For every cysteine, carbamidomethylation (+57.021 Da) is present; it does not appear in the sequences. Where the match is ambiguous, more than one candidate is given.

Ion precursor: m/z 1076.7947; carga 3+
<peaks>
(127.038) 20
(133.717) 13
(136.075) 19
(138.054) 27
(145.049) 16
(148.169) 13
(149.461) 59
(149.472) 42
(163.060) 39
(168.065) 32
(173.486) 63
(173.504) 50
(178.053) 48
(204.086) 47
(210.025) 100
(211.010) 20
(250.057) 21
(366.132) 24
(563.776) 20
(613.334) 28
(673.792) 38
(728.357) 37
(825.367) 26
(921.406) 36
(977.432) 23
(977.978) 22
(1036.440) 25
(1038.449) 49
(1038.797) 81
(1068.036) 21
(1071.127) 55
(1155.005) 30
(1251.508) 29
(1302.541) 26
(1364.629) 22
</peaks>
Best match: DIRVEDCCLNAAYAFQEHDGGLCQACR
Estimated probability: 90%
Alternatives: none found
Calculated monoisotopic mass: 3227.3641 Da; Mass error: -0.6 ppm; Share of listed intensity explained: 23%; Cleavages seen: 7 of 26; From protein: Properdin (Cfp, P11680); Residues: 46-72; Observed mass: 3227.362 Da; Order not fixed by the main ion series: D1-E5, C7-N10, A12-Q16, E17-H18, G20-R27
Peak identities:
mz,ion
136.08,Y immonium
613.33,b5
673.79,b11 2+
728.36,b6
921.41,y8
977.43,y17 2+
1036.44,y9
1071.13,p-NH3 3+
1302.54,y11

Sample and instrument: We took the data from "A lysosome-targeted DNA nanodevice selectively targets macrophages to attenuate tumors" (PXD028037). The material is from Mus musculus. Digestion: trypsin. The measurements used Orbitrap Fusion Lumos as the mass spectrometer and HCD for fragmentation.